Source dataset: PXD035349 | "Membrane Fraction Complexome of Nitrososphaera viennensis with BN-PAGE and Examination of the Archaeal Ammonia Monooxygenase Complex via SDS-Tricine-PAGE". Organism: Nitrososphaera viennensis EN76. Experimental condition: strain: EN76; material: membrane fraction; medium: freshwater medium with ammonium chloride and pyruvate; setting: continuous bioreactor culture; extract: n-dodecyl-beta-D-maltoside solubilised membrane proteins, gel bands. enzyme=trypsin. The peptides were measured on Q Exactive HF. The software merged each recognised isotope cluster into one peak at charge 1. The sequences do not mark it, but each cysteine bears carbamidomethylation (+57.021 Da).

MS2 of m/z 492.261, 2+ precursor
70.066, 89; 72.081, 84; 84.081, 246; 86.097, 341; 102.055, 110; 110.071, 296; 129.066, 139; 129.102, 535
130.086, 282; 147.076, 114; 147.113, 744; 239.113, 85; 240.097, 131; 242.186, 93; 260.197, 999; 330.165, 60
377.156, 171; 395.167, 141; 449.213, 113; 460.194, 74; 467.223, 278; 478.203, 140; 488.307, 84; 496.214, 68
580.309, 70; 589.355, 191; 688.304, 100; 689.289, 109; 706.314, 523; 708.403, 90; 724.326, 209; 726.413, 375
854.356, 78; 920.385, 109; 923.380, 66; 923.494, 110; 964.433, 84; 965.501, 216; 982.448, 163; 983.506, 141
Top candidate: EQHTLDIK [99%]
PTMs: none
Molecular formula: C42H70N12O15
Organism: Nitrososphaera viennensis
Order not shown by the fragments: E1-Q2, L5-D6
Ions assigned: 147.11: y1; 260.20: y2; 488.31: y4; 589.36: y5; 726.41: y6; 395.17: b3; 496.21: b4; 724.33: b6; 129.10: y1-H2O; 130.09: y1-NH3; 242.19: y2-H2O; 708.40: y6-H2O; 240.10: b2-H2O; 377.16: b3-H2O; 478.20: b4-H2O; 706.31: b6-H2O; 102.06: a1; 239.11: internal-HT; 330.17: internal-TLD; 467.22: internal-HTLD; 84.08: imm. K-NH3; 86.10: imm. L/I; 110.07: imm. H